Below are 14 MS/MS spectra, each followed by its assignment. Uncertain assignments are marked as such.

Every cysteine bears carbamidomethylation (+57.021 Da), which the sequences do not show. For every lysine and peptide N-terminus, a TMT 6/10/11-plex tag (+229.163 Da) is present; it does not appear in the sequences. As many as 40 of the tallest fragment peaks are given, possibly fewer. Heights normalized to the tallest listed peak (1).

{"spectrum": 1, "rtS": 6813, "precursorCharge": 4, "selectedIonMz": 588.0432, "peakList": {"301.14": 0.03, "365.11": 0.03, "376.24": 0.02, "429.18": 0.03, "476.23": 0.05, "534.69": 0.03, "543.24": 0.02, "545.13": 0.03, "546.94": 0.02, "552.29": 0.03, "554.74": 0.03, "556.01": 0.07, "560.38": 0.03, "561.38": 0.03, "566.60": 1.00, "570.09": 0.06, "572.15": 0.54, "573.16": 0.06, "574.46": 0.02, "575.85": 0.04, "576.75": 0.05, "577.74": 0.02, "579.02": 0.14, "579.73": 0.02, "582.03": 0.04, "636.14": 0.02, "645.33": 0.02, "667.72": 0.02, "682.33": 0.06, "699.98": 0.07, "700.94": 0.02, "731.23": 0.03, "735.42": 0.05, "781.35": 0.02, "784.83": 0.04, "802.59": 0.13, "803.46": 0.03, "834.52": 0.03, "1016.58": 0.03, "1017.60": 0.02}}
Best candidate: DRLDM[Oxidation]PYM[Oxidation]DAVVHEIQR
Confidence: 98%
Other candidates: n/a
Calculated monoisotopic mass: 2348.1456 Da; Precursor error: -0.8 ppm; Backbone bonds with an ion: 4 of 16; Taxon: Rattus norvegicus
Fragment assignments: y8(2+) 476.23, y5 682.33, b9(2+) 699.98, b10(2+) 735.42, y6 781.35, b11(2+) 784.83, b12(2+) 834.52

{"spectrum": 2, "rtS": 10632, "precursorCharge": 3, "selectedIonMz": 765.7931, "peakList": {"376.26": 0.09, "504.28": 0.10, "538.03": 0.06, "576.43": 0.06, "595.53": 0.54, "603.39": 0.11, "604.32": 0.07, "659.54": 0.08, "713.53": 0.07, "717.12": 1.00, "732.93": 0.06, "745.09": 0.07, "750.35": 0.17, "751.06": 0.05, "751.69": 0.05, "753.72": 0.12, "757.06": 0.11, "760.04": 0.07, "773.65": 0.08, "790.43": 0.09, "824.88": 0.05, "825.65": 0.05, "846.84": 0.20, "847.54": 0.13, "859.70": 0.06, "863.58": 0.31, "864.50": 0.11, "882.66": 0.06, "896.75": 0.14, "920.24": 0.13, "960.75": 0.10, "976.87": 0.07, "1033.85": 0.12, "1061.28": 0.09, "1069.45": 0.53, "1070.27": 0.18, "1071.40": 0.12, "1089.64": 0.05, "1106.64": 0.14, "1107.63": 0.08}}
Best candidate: NIFLKDQDIFVQK
Confidence: 99%
Other candidates: n/a
Calculated monoisotopic mass: 2294.3607 Da; Precursor error: -1.4 ppm; Backbone bonds with an ion: 11 of 12; Taxon: Rattus norvegicus
Fragment assignments: y1 376.26, y2 504.28, b5(2+) 538.03, a3 576.43, b6(2+) 595.53, y3 603.39, b7(2+) 659.54, b8(2+) 717.12, y4 750.35, b9(2+) 773.65, y9(2+) 790.43, y10(2+) or b10(2+) 846.84, y5 863.58, y5 iso1 864.50, b11(2+) 896.75, y11(2+) 920.24, b12(2+) 960.75, y12(2+) 976.87, y7-NH3 1089.64, y7 1106.64, y7 iso1 1107.63

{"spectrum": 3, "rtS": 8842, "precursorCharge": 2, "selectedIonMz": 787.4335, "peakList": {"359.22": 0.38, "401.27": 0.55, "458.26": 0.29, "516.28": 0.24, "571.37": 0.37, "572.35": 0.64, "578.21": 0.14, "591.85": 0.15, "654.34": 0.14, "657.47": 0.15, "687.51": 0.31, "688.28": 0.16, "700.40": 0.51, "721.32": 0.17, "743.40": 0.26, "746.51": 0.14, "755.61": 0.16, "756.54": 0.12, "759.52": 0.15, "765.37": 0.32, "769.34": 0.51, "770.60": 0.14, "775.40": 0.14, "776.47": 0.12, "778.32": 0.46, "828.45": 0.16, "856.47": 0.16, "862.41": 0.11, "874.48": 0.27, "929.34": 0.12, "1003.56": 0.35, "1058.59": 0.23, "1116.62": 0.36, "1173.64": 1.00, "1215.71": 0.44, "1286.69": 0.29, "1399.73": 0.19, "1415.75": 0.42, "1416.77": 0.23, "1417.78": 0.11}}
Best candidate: EVIEQTEDIIR
Confidence: 99%
Other candidates: n/a
Calculated monoisotopic mass: 1572.8562 Da; Precursor error: -2.4 ppm; Backbone bonds with an ion: 9 of 10; Taxon: Rattus norvegicus
Fragment assignments: b1 359.22, y3 401.27, b2 458.26, y4 516.28, b3 571.37, b4 700.40, y6 746.51, p-H2O(2+) 778.32, b5 828.45, y7-H2O 856.47, y7 874.48, y8 1003.56, b7 1058.59, y9 1116.62, b8 1173.64, y10 1215.71, b9 1286.69, b10 1399.73

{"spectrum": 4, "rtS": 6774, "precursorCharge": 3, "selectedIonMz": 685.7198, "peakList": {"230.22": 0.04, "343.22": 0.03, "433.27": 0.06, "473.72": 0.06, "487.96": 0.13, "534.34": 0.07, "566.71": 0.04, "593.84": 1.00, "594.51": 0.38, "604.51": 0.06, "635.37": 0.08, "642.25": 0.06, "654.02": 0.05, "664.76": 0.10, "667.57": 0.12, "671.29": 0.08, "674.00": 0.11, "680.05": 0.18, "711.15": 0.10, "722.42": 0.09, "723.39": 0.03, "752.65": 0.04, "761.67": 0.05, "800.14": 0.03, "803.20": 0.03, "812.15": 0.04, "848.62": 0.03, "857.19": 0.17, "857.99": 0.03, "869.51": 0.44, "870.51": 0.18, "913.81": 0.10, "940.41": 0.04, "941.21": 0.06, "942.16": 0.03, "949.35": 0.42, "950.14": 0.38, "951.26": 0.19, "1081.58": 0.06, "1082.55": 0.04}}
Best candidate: INKCPDFSTTGK
Confidence: 99%
Other candidates: n/a
Calculated monoisotopic mass: 2054.1439 Da; Precursor error: -3.1 ppm; Backbone bonds with an ion: 8 of 11; Taxon: Rattus norvegicus
Fragment assignments: b1 343.22, y2 433.27, b4(2+) 487.96, y3 534.34, b6(2+) 593.84, y4 635.37, b7(2+) 667.57, p-H2O(3+) 680.05, b8(2+) 711.15, y5 722.42, y5 iso1 723.39, b9(2+) 761.67, y10(2+) 800.14, b10(2+) 812.15, y11(2+) 857.19, y6 869.51, y6 iso1 870.51, y8 1081.58, y8 iso1 1082.55

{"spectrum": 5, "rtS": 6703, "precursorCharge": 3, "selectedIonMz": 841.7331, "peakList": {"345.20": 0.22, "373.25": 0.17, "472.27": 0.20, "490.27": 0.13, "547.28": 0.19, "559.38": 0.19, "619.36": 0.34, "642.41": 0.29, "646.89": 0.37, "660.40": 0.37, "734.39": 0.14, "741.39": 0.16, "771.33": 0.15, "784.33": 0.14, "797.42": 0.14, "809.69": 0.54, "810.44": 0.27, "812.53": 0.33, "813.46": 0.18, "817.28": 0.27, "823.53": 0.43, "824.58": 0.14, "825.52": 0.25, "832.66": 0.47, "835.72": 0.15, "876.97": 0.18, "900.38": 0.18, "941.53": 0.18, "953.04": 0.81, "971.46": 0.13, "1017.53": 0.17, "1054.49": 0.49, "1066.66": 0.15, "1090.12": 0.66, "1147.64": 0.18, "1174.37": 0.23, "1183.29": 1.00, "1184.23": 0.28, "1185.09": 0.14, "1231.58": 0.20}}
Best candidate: DAPEEEAMESSVREDENK
Confidence: 99%
Other candidates: n/a
Calculated monoisotopic mass: 2522.1848 Da; Precursor error: -2.9 ppm; Backbone bonds with an ion: 10 of 17; Taxon: Rattus norvegicus
Fragment assignments: b1 345.20, y2-H2O 472.27, y2 490.27, y3 619.36, b4 642.41, y9(2+) 646.89, y4 734.39, b5 771.33, y12(2+) 812.53, p-H2O(3+) 835.72, y13(2+) 876.97, b6 900.38, y14(2+) 941.53, b15(2+) 953.04, b7 971.46, b16(2+) 1017.53, y16(2+) 1054.49, y17(2+) 1090.12, b9 1231.58

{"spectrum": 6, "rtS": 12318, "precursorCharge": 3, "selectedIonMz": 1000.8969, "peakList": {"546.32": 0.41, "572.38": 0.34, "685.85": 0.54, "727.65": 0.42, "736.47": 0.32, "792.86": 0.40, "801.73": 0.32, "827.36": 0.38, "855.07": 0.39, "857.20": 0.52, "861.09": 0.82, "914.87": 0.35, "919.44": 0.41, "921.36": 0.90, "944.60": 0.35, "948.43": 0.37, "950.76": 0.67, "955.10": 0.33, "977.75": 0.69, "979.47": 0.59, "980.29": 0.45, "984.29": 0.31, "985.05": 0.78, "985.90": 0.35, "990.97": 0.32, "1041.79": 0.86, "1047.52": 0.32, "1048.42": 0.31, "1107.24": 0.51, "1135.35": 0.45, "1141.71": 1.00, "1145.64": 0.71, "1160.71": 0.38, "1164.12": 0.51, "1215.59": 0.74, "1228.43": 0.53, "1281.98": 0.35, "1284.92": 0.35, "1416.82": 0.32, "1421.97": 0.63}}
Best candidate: INKIENISTLQQLQMLELGSNR
Confidence: 99%
Other candidates: n/a
Calculated monoisotopic mass: 2999.6843 Da; Precursor error: -5.2 ppm; Backbone bonds with an ion: 10 of 21
Fragment assignments: y5 546.32, b9(2+) 736.47, b11(2+) 857.20, y8 919.44, b12(2+) 921.36, b13(2+) 977.75, b14(2+) 1041.79, y9 1047.52, b15(2+) 1107.24, y10 1160.71, b16(2+) 1164.12, b17(2+) 1228.43, b18(2+) 1284.92, y12 1416.82

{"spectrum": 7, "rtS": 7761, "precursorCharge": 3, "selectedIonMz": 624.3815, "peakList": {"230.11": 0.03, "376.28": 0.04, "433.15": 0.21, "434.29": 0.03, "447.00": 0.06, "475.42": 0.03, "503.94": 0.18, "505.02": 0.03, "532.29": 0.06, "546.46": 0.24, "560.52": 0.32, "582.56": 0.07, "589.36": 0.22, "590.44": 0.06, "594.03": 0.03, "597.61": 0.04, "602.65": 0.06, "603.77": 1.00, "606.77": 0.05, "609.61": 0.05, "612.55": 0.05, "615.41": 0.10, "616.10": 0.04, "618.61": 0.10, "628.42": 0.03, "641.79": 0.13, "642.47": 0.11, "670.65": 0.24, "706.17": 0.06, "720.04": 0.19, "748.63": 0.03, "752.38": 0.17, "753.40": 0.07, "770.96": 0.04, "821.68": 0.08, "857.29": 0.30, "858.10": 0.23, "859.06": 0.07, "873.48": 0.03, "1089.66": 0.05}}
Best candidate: TKGFGGIYGVGK
Confidence: 99%
Other candidates: n/a
Calculated monoisotopic mass: 1870.1285 Da; Precursor error: -3.1 ppm; Backbone bonds with an ion: 9 of 11; Taxon: Rattus norvegicus
Fragment assignments: y1 376.28, y2 433.15, y2 iso1 434.29, b4(2+) 447.00, b5(2+) 475.42, b6(2+) 503.94, y3 532.29, b7(2+) 560.52, y4 589.36, y4 iso1 590.44, p-H2O(3+) 618.61, b8(2+) 641.79, b9(2+) 670.65, b10(2+) 720.04, b11(2+) 748.63, y5 752.38, y5 iso1 753.40, y11(2+) 770.96

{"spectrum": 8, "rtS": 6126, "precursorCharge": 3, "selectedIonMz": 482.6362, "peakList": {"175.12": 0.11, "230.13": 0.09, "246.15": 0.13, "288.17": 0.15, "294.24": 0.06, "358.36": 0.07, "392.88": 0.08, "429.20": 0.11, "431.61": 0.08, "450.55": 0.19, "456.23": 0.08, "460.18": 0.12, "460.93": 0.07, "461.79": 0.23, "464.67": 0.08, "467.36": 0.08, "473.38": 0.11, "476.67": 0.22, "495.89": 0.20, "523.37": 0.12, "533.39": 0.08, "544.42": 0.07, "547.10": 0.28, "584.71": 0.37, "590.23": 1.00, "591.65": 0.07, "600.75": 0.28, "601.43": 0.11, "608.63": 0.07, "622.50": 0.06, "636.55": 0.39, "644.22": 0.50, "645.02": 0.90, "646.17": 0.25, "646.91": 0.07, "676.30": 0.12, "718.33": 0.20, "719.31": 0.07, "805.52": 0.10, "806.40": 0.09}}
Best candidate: KQFGAPLAR
Confidence: 99%
Other candidates: n/a
Calculated monoisotopic mass: 1444.8920 Da; Precursor error: -3.6 ppm; Backbone bonds with an ion: 7 of 8
Fragment assignments: y1 175.12, y2 246.15, b1(2+) 294.24, b2(2+) 358.36, y4 456.23, b4(2+) 460.18, p-H2O(3+) 476.67, b5(2+) 495.89, b6(2+) 544.42, b7(2+) 600.75, b8(2+) 636.55

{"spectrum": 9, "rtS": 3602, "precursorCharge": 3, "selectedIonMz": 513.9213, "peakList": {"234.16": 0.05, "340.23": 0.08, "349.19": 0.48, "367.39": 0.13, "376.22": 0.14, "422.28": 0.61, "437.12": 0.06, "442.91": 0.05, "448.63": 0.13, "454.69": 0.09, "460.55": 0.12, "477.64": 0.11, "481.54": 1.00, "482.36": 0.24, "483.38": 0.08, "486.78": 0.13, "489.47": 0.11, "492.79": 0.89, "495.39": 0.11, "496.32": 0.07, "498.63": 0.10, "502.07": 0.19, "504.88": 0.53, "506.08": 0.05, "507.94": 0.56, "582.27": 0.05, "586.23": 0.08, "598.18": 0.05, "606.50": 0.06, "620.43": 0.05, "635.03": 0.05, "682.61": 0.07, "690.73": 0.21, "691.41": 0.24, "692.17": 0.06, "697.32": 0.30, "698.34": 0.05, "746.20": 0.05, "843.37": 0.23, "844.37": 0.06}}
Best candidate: QHSDPCSLNPR
Confidence: 99%
Other candidates: n/a
Calculated monoisotopic mass: 1538.7463 Da; Precursor error: -2.7 ppm; Backbone bonds with an ion: 6 of 10; Taxon: Rattus norvegicus
Fragment assignments: b4(2+) 349.19, y7(2+) 422.28, b6(2+) 477.64, b2 495.39, p-H2O(3+) 507.94, b3 582.27, y5 586.23, b9(2+) 635.03, b4 697.32, b4 iso1 698.34, y6 746.20, y7 843.37, y7 iso1 844.37

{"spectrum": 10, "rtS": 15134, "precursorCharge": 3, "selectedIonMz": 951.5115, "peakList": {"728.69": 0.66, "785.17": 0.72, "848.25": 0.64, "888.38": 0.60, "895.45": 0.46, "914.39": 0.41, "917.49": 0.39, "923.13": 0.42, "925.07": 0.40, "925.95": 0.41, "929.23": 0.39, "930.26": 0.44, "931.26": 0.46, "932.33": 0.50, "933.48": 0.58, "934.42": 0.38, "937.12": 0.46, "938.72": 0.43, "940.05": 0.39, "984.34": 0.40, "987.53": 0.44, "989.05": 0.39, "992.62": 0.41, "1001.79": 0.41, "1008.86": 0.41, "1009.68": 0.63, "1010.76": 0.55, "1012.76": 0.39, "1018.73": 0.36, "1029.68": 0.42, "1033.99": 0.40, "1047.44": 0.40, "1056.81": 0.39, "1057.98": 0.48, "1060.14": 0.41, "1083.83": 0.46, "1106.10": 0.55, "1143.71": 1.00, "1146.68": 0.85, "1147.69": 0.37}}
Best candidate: FILPPSYVPVILSGMGGPM[Oxidation]TFIDR
Confidence: 55%
Other candidates: FILPPSYVPVILSGM[Oxidation]GGPMTFIDR, 5%
Fragment assignments (top candidate): b12(2+) 785.17, y7 895.45, y9 1009.68, b8 1146.68, b8 iso1 1147.69

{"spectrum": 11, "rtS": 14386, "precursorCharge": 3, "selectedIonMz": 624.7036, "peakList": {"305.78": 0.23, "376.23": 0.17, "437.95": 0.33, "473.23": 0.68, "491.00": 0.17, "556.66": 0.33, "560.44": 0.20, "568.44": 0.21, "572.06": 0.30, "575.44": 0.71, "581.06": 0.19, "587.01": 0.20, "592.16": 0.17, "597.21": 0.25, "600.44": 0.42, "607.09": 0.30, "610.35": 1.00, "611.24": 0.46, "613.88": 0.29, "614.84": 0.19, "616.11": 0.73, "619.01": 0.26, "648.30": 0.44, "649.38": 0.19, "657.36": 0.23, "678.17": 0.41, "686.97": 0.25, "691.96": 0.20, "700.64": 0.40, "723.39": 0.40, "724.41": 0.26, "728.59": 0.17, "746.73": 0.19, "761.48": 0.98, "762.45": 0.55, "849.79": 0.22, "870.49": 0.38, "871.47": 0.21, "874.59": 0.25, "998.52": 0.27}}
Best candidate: LAYAIIQFLHGQLR
Confidence: 99%
Other candidates: n/a
Calculated monoisotopic mass: 1871.0984 Da; Precursor error: -5.0 ppm; Backbone bonds with an ion: 7 of 13; Taxon: Rattus norvegicus
Fragment assignments: y5(2+) 305.78, y4 473.23, y9(2+) 556.66, b8(2+) 575.44, y5 610.35, y5 iso1 611.24, p-H2O(3+) 619.01, b4 or y11(2+) 648.30, b10(2+) 700.64, y6 723.39, b5 761.48, b5 iso1 762.45, b13(2+) 849.79, y7 870.49, y7 iso1 871.47, b6 874.59, y8 998.52

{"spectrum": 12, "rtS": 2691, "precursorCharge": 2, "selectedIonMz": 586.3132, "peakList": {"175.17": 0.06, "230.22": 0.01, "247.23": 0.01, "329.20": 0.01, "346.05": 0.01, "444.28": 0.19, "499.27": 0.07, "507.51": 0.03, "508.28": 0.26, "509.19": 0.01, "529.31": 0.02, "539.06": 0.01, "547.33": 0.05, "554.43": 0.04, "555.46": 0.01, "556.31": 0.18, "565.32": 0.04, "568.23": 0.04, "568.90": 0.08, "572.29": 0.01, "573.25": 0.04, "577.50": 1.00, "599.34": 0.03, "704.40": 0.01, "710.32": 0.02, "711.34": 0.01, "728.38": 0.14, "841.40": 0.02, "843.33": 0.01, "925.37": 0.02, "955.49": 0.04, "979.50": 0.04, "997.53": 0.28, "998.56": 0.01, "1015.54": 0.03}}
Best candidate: VDEMHRR
Confidence: 99%
Other candidates: n/a
Calculated monoisotopic mass: 1170.6131 Da; Precursor error: -1.0 ppm; Backbone bonds with an ion: 5 of 6; Taxon: Rattus norvegicus
Fragment assignments: y1 175.17, b2 444.28, b6(2+) 499.27, b3-NH3 556.31, b3 573.25, p-H2O(2+) 577.50, y4 599.34, b4 704.40, y5-H2O 710.32, y5 728.38, b5 841.40, b6-H2O 979.50, b6 997.53, b6 iso1 998.56

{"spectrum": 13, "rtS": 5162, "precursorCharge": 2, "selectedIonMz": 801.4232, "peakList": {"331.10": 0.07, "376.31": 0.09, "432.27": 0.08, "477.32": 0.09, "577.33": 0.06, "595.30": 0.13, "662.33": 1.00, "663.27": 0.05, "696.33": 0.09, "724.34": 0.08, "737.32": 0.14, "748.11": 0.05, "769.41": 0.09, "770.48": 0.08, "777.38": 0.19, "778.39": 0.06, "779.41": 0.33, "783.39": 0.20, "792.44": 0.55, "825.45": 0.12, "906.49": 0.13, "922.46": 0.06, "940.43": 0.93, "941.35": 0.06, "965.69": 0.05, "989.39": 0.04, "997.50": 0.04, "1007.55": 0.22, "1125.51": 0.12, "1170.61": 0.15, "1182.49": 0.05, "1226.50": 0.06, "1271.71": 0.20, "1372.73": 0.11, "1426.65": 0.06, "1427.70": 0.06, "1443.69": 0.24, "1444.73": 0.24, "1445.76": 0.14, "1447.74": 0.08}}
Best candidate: TTYTEDGQTK
Confidence: 99%
Other candidates: n/a
Calculated monoisotopic mass: 1600.8350 Da; Precursor error: -2.0 ppm; Backbone bonds with an ion: 9 of 9
Fragment assignments: b1 331.10, y1 376.31, b2 432.27, y2 477.32, b3-H2O 577.33, b3 595.30, y4 662.33, y4 iso1 663.27, b4 696.33, y5 777.38, y5 iso1 778.39, p-H2O(2+) 792.44, b5 825.45, y6 906.49, b6-H2O 922.46, b6 940.43, b6 iso1 941.35, y7-H2O 989.39, b7 997.50, y7 1007.55, b8 1125.51, y8 1170.61, b9 1226.50, y9 1271.71

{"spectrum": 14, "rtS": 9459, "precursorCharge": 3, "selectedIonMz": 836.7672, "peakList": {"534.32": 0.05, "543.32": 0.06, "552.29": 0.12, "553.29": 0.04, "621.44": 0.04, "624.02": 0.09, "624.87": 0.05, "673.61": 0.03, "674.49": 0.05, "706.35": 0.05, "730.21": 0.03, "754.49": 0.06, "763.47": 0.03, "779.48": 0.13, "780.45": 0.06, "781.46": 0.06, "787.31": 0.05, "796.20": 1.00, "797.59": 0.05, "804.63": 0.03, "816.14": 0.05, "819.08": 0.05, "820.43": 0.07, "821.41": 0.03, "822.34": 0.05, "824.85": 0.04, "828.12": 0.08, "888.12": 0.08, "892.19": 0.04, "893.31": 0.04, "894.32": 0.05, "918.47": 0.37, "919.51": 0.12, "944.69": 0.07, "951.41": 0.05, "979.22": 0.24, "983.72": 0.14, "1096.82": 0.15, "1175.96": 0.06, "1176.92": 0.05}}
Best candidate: SPEYPDGRDVIVIGNDITYR
Confidence: 99%
Other candidates: n/a
Calculated monoisotopic mass: 2507.2859 Da; Precursor error: -2.4 ppm; Backbone bonds with an ion: 8 of 19; Taxon: Rattus norvegicus
Fragment assignments: y4-H2O 534.32, b3 543.32, y4 552.29, y4 iso1 553.29, b9(2+) 624.02, b4 706.35, y6-H2O 763.47, b12(2+) 779.48, y6 781.46, y14(2+) 796.20, y7-H2O 820.43, b6 918.47, b6 iso1 919.51, y8 951.41, b16(2+) 979.22, y17(2+) 983.72, y19(2+) 1096.82

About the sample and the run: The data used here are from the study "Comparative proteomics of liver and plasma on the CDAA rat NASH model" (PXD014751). The sample was prepared from Rattus norvegicus. Conditions of this sample: strain: Han Wistar (RjHan:WI); time: 12 weeks on diet; diet: CDAA and CSAA animals mixed in one TMT plex. Proteins were subjected to digestion with trypsin. Spectra were recorded on Orbitrap Fusion Lumos using CID fragmentation. Fragment m/z values are accurate only to about 0.5.